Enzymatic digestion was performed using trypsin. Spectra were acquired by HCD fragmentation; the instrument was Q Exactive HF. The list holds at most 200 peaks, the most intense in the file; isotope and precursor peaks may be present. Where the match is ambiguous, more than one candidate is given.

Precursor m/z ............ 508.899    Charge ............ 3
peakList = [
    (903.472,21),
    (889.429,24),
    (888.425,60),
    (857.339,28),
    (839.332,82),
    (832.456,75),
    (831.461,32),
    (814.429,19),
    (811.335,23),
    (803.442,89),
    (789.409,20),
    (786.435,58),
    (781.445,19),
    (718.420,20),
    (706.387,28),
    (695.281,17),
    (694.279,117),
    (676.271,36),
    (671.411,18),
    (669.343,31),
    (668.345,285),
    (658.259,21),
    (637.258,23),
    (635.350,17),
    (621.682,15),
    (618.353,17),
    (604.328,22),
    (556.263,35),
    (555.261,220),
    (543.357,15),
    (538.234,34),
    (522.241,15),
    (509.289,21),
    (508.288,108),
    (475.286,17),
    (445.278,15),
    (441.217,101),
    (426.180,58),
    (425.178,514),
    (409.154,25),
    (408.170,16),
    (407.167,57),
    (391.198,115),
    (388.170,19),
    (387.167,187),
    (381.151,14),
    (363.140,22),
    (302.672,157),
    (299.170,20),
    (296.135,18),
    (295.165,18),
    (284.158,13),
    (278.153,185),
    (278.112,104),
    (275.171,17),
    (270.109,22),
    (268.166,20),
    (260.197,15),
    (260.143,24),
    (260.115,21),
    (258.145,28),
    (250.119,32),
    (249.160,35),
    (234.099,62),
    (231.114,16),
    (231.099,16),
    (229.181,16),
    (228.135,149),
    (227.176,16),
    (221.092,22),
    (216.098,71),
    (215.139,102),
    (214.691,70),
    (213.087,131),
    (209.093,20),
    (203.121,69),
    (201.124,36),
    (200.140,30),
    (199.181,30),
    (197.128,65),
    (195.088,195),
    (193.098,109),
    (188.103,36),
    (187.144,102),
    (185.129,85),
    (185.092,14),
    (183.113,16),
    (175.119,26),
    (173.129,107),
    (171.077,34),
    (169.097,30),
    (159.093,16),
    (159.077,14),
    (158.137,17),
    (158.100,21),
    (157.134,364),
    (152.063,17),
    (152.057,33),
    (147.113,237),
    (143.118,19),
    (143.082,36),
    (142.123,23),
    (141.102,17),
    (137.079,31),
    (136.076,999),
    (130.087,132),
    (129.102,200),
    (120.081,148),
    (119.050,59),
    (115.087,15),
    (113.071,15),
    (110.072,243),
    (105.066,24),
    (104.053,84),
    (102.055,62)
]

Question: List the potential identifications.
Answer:
1. HGTEPDGYINYMK (99%)

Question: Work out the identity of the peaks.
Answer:
147.113 y(1)
278.153 y(2)
441.217 y(3)
555.261 y(4)
668.345 y(5)
888.425 y(7)
195.088 b(2)
296.135 b(3)
425.178 b(4)
637.258 b(6)
694.279 b(7)
857.339 b(8)
129.102 y(1)-H2O
130.087 y(1)-NH3
260.143 y(2)-H2O
538.234 y(4)-NH3
407.167 b(4)-H2O
676.271 b(7)-H2O
839.332 b(8)-H2O
159.077 internal GT
185.092 internal PD-CO
193.098 internal GY-CO
200.140 internal IN-CO
213.087 internal PD
221.092 internal GY
228.135 internal IN
231.099 internal TE
250.119 internal NY-CO
270.109 internal PDG
278.112 internal NY
391.198 internal YIN
409.154 internal NYM
522.241 internal INYM
102.055 immonium E
104.053 immonium M
110.072 immonium H
136.076 immonium Y
137.079 immonium Y iso1
408.170 b(4)-H2O iso1
426.180 b(4) iso1
556.263 y(4) iso1
669.343 y(5) iso1
695.281 b(7) iso1
889.429 y(7) iso1

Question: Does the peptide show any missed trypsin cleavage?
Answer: There are none.